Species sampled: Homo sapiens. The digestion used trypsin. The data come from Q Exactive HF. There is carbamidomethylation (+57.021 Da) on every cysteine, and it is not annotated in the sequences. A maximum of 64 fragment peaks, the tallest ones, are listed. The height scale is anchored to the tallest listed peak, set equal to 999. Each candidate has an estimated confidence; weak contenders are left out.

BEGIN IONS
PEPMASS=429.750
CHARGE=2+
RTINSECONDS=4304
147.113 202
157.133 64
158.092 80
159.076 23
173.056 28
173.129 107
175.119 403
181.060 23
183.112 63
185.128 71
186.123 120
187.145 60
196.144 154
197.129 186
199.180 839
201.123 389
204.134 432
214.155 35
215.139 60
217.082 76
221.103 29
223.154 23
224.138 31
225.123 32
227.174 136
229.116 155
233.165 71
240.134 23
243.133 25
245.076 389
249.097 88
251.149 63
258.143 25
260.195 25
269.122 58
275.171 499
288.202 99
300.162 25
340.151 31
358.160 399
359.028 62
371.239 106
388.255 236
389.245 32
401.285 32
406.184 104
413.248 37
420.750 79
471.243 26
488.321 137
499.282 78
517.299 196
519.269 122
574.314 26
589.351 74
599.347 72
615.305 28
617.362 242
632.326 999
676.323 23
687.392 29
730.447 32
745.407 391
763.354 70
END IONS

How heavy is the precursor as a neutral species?
857.485 Da, where the mass equals 2 times (m/z − 1.00728).

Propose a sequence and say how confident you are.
{"LLDELAGK": "very strong, 99%"}

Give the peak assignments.
147.113 is y1, 157.133 is LA-CO internal, 185.128 is LA internal, 186.123 is y2-H2O, 199.180 is a2, 201.123 is LD-CO internal, 204.134 is y2, 215.139 is EL-CO internal, 217.082 is DE-CO internal, 225.123 is EL-H2O internal, 227.174 is b2, 229.116 is LD internal, 243.133 is EL internal, 245.076 is DE internal, 258.143 is y3-NH3, 275.171 is y3, 340.151 is LDE-H2O internal, 358.160 is LDE internal, 388.255 is y4, 471.243 is b4, 499.282 is y5-H2O, 517.299 is y5, 632.326 is y6, 745.407 is y7

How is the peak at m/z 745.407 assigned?
The m/z 745.407 peak is y7, meaning the last 7 residues (LDELAGK), charge 1+.